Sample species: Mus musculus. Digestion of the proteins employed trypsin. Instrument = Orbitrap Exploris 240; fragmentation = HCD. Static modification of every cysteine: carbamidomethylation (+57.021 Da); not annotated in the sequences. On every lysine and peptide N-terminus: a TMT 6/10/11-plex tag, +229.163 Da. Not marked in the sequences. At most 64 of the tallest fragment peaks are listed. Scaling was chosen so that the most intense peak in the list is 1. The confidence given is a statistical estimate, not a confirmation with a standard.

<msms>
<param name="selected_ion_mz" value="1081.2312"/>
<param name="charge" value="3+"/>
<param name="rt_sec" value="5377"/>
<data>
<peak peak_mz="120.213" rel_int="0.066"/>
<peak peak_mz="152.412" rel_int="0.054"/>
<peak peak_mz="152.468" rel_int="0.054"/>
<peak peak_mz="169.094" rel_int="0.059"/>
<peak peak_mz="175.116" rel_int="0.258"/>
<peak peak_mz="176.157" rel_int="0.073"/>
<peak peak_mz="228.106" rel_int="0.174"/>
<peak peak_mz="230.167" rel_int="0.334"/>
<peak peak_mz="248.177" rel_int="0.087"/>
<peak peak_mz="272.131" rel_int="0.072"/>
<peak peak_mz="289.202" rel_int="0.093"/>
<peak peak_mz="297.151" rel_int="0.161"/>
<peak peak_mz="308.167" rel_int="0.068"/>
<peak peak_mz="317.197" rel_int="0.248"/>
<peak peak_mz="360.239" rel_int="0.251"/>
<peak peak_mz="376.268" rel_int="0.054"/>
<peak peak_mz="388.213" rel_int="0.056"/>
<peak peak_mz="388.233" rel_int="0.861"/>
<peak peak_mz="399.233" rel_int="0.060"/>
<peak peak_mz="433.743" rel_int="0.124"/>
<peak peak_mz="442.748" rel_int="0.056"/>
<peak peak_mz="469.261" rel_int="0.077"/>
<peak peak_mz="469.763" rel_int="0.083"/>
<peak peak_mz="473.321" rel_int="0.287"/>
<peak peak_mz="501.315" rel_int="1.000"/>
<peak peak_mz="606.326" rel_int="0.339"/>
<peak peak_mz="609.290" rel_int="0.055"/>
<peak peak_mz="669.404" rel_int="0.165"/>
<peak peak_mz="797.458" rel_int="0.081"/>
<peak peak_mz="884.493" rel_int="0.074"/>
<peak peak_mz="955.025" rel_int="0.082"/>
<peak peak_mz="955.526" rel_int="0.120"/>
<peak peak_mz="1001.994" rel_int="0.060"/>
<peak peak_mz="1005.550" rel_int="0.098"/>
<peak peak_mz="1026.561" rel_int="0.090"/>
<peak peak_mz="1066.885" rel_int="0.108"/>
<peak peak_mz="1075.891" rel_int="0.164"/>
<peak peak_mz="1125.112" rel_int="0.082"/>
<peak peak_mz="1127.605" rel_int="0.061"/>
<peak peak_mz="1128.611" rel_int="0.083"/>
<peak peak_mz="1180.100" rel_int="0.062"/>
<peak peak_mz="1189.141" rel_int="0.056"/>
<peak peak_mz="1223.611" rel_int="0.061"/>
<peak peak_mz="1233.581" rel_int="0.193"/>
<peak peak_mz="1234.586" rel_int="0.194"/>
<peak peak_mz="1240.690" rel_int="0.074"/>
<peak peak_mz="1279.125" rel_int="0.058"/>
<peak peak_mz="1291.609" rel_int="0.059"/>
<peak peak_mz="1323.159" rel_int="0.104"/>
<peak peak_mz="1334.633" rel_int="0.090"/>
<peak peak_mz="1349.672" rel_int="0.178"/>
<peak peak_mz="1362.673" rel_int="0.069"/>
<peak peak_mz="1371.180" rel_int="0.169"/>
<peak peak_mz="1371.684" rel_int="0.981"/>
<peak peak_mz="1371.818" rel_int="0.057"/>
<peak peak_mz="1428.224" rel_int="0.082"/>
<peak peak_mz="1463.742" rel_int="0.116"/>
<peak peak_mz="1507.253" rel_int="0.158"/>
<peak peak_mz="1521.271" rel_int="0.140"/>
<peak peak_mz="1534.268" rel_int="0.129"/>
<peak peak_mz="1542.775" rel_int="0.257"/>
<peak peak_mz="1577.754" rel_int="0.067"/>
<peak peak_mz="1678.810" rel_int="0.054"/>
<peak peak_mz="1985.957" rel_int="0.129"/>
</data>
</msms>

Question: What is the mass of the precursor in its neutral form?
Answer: Neutral mass: 3240.672 Da; formula: (m/z − 1.00728) × 3.

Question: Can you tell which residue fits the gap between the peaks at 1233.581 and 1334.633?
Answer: The observed gap, 101.052, agrees with the residue mass of threonine (T), 101.048.

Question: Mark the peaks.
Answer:
- y(1), 175.116
- y(5), 606.326
- y(11), 1233.581
- y(12), 1334.633
- y(26)++, 1371.180
- b(1), 317.197
- b(2), 388.233
- b(3), 501.315
- b(5), 669.404
- b(6), 797.458
- b(7), 884.493
- b(8), 955.526
- b(9), 1026.561
- b(10), 1127.605
- b(11), 1240.690
- y(2)-NH3, 272.131
- y(26)-NH3++, 1362.673
- a(1), 289.202
- a(2), 360.239
- a(3), 473.321
- internal-PA, 169.094
- internal-PAQ, 297.151
- intact tag, 230.167
- b(10) isotope, 1128.611
- y(11) isotope, 1234.586

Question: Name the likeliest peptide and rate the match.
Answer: SALPAQSAATLPARTLETPAAQMEGFLNR
Match confidence: 99%

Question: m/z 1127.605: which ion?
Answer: m/z 1127.605 is labelled b(10), which refers to the first 10 residues (SALPAQSAAT), charge 1+.

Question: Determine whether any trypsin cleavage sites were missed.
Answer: The chain stayed uncut after R14, which makes 1.

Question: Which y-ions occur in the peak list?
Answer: y1, y5, y11, y12 and y26.